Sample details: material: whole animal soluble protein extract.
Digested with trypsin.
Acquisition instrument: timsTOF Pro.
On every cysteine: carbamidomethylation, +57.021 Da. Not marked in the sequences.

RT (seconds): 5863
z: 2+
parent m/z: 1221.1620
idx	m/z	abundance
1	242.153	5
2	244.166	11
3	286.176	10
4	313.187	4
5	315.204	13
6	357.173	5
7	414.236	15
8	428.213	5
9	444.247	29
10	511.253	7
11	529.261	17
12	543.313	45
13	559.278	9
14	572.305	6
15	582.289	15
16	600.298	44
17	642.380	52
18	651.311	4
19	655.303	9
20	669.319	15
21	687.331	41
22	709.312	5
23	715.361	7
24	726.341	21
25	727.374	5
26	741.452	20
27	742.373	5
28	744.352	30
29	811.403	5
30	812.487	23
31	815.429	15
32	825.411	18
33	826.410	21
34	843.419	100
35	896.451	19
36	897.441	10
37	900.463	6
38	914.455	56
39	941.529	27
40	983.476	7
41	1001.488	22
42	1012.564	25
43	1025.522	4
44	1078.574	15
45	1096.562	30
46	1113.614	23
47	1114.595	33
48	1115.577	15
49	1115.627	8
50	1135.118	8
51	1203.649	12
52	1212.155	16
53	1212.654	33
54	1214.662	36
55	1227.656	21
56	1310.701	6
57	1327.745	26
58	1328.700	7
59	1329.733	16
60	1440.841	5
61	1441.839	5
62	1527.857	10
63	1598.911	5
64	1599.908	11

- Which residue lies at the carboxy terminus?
  Lysine, symbol K.

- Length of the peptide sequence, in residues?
  It has 25 residues.

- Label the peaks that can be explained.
  244.166 = y(2), 286.176 = b(3), 313.187 = internal ALQ, 315.204 = y(3), 414.236 = b(4), 428.213 = internal ALQD, 444.247 = y(4), 511.253 = b(5)-H2O, 529.261 = b(5), 543.313 = y(5), 572.305 = a(6), 582.289 = b(6)-H2O, 600.298 = b(6), 642.380 = y(6), 669.319 = b(7)-H2O, 687.331 = b(7), 726.341 = b(8)-H2O, 741.452 = y(7), 744.352 = b(8), 812.487 = y(8), 815.429 = a(9), 825.411 = b(9)-H2O, 843.419 = b(9), 896.451 = b(10)-H2O, 914.455 = b(10), 941.529 = y(9), 983.476 = b(11)-H2O, 1001.488 = b(11), 1012.564 = y(10), 1078.574 = y(22)++, 1096.562 = b(12)-H2O, 1113.614 = y(11), 1135.118 = y(23)++, 1212.155 = prec-H2O++, 1212.654 = prec-NH3++, 1214.662 = y(12), 1227.656 = b(13), 1310.701 = b(14)-H2O, 1327.745 = y(13), 1328.700 = b(14), 1440.841 = y(14), 1441.839 = y(14) isotope, 1527.857 = y(15), 1598.911 = y(16)

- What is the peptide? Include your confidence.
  {"TALQDASGVASLLTTAEAVVVEAPK": "99%"}